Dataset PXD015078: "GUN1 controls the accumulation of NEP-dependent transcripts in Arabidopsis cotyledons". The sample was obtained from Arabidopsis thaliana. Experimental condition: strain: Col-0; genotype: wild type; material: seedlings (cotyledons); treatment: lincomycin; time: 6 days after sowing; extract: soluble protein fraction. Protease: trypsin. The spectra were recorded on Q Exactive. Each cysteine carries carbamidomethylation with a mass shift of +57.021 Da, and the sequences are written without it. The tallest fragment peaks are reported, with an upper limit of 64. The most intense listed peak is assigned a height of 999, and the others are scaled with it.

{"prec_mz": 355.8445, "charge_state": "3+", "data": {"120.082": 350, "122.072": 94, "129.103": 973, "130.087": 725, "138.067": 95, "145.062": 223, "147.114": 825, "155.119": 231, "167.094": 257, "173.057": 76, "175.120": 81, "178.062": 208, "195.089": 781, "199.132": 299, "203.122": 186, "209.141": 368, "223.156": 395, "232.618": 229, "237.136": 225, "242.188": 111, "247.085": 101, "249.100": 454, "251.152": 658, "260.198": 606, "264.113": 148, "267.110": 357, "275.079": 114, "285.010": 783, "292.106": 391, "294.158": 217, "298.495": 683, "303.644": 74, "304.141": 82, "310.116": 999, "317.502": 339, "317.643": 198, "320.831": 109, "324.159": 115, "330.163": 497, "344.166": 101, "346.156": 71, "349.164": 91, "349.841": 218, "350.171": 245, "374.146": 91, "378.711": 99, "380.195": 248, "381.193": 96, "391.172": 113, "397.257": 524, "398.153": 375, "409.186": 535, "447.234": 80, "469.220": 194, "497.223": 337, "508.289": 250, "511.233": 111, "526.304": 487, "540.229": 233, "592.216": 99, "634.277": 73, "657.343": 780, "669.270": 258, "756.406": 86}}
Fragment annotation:
147.114	y1
260.198	y2
397.257	y3
199.132	y3²⁺
526.304	y4
657.343	y5
756.406	y6
378.711	y6²⁺
447.234	y7²⁺
298.495	y7³⁺
317.502	y8³⁺
173.057	b2
310.116	b3
409.186	b4
540.229	b5
669.270	b6
129.103	y1-H2O
130.087	y1-NH3
242.188	y2-H2O
508.289	y4-H2O
292.106	b3-H2O
391.172	b4-H2O
145.062	a2
381.193	a4
349.841	precursor-H2O³⁺
350.171	precursor-NH3³⁺
167.094	internal GH-CO
195.089	internal GH
209.141	internal HV-CO
223.156	internal HL-CO
237.136	internal HV
249.100	internal EH-H2O
251.152	internal HL
267.110	internal EH
294.158	internal GHV
380.195	internal EHL
398.153	internal MEH
497.223	internal HVME
511.233	internal MEHL
Proposed sequence: DGHVMEHLK (prob. 99%)
Chemical formula: C45H72N14O14S
Precursor error: +4.1 ppm
Explained intensity: 77%
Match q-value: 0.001
Precursor neutral mass: 1064.512 Da
Specificity: one end was not made by the enzyme
Residues whose order the peaks leave open: none